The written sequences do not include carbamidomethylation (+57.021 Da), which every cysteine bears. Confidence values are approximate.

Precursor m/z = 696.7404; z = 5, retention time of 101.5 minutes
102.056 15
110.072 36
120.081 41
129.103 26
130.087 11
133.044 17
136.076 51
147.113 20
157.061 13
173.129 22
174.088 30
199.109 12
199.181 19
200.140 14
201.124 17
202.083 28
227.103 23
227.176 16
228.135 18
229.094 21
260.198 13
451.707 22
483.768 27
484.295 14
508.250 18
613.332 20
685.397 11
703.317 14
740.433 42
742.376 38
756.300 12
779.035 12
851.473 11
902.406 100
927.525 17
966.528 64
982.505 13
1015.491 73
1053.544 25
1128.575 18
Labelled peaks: 147.11 y1, 260.20 y2, 484.30 y4, 613.33 y5, 742.38 y6, 902.41 y7, 451.71 y7(2+), 1015.49 y8, 508.25 y8(2+), 1128.58 y9, 202.08 b2, 703.32 b13(2+), 129.10 y1-H2O, 130.09 y1-NH3, 174.09 a2, 173.13 internal SI-CO, 199.18 internal LL-CO, 200.14 internal LN-CO, 201.12 internal SI, 227.18 internal LL, 228.14 internal LN, 102.06 immonium E, 110.07 immonium H, 133.04 immonium C(cam), 136.08 immonium Y
Potential peptides: {"NSIEAHMEAVHADWKEYLNLLICEESHLK": "90%"}
Modifications: only the fixed ones
Formula: C153H235N41O48S2
Theoretical neutral mass: 3478.6650 Da
Mass error: +0.2 ppm
Protein match: Periplakin (PPL, O60437)
Location: 289-317
Taxon: Homo sapiens
Neutral mass: 3478.666 Da

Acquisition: The sample originates from Homo sapiens. The sample: material: bladder tissue; method: LC-MS/MS, Q Exactive HF. Enzymatic digestion was performed using trypsin. Fragmentation by HCD.